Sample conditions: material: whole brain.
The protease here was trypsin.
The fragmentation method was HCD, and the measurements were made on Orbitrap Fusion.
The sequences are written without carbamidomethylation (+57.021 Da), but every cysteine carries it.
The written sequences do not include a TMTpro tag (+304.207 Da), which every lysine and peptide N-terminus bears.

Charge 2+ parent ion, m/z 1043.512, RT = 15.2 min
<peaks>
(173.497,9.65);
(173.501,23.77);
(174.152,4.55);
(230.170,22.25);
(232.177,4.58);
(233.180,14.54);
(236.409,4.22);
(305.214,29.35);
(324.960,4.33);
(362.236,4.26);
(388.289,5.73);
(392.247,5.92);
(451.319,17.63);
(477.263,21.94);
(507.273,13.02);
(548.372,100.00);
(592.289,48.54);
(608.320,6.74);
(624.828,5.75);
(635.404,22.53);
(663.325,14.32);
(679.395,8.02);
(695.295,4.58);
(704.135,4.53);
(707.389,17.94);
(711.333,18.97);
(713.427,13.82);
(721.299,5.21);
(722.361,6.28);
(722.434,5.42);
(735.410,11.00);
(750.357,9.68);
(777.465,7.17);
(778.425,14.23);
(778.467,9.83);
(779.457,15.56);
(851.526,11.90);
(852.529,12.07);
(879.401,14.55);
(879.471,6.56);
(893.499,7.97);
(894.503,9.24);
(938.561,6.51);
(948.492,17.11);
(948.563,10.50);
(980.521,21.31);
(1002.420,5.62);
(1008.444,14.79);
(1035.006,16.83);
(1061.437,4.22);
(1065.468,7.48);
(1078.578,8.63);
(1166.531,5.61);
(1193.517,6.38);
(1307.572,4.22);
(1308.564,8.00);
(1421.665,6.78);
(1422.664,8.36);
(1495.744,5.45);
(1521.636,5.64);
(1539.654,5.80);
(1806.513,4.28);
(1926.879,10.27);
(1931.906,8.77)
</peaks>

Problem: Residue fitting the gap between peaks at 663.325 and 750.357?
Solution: Observed difference: 87.032. Matching residue: serine (S). Residue mass: 87.032.

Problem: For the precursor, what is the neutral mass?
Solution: 2085.009 Da, which is the difference m/z − 1.00728 multiplied by 2.

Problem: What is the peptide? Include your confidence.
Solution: GDDASEEGQNGSSPK 0.99

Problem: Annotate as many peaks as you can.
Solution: 451.319: y1, 548.372: y2, 635.404: y3, 722.434: y4, 779.457: y5, 893.499: y6, 1078.578: y8, 362.236: b1, 477.263: b2, 592.289: b3, 663.325: b4, 750.357: b5, 879.401: b6, 1008.444: b7, 1065.468: b8, 1193.517: b9, 1307.572: b10, 1521.636: b13-NH3, 722.361: a5, 1035.006: precursor-NH3(2+), 305.214: tag ion

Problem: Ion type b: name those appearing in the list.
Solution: b1, b2, b3, b4, b5, b6, b7, b8, b9 and b10.

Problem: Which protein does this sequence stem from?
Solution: Alpha-adducin (Add1, Q63028), residues 453 to 467.